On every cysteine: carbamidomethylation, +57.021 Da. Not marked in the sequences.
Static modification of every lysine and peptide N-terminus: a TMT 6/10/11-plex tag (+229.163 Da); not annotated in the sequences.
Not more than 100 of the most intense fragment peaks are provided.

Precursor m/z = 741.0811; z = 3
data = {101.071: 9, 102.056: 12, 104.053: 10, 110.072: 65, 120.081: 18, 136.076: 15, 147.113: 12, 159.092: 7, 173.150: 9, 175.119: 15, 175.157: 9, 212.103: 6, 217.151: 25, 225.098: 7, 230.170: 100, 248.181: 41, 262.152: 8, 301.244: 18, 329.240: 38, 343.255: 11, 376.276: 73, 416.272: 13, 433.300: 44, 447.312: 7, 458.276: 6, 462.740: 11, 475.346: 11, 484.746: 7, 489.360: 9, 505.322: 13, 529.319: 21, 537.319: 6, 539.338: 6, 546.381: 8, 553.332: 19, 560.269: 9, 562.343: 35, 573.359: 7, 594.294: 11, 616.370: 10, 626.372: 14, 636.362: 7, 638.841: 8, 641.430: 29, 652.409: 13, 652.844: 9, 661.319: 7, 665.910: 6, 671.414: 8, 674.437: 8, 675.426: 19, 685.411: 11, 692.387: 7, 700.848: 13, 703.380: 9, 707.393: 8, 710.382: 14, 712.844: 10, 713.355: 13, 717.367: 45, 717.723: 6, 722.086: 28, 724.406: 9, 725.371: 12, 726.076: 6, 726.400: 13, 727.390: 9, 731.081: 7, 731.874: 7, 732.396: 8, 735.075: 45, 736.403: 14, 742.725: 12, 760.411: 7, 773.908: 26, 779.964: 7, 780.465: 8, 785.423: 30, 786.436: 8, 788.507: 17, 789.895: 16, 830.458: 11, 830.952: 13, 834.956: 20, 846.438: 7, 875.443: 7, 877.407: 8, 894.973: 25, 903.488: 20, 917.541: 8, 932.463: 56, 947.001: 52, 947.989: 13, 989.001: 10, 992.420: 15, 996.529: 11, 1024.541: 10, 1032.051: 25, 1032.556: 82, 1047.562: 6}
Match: no confident match
Measured neutral mass: 2220.221 Da

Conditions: Organism of origin: Rattus norvegicus. Conditions of this sample: material: adenohypophysis; multiplexed conditions: negative control and GnRH (gonadorelin) treated. The protease here was trypsin. The instrument in this experiment was Q Exactive HF; ions were fragmented by HCD.